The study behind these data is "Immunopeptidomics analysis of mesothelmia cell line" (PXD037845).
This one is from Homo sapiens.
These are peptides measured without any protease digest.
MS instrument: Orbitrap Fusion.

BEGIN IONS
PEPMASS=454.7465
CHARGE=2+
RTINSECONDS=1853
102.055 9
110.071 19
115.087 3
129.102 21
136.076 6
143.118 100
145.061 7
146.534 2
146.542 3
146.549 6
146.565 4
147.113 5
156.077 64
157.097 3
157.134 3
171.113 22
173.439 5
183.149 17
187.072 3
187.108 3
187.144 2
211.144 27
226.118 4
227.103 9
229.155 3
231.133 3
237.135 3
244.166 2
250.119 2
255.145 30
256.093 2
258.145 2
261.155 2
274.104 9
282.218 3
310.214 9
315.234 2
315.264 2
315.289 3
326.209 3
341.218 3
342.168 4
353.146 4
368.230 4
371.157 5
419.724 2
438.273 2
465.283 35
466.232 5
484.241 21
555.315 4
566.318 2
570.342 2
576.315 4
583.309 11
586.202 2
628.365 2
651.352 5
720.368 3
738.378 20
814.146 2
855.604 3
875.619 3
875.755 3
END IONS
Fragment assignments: 156.077 y1 +H | 255.145 y2 +V | 368.230 y3 +L | 465.283 y4 +P | 651.352 y6 +GE | 738.378 y7 +S | 171.113 b2 +AV | 258.145 b3 +S | 237.135 y2-18 | 576.315 y5-18 | 720.368 y7-18 | 143.118 a2 | 145.061 internal SG | 183.149 internal PL-28 | 187.072 internal GE | 187.108 internal VS | 211.144 internal PL | 227.103 internal EP | 256.093 internal SGE-18 | 274.104 internal SGE | 310.214 internal PLV | 371.157 internal SGEP | 102.055 immonium E | 110.071 immonium H
Ranking:
1. AVSGEPLVH (very high)
Modifications: none | Elemental formula: C40H65N11O13 | Precursor mass error: +2.3 ppm | Bonds covered: 6 of 8 | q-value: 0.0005 | Precursor neutral mass: 907.478 Da | Order not fixed by the main ion series: A1-V2, G4-E5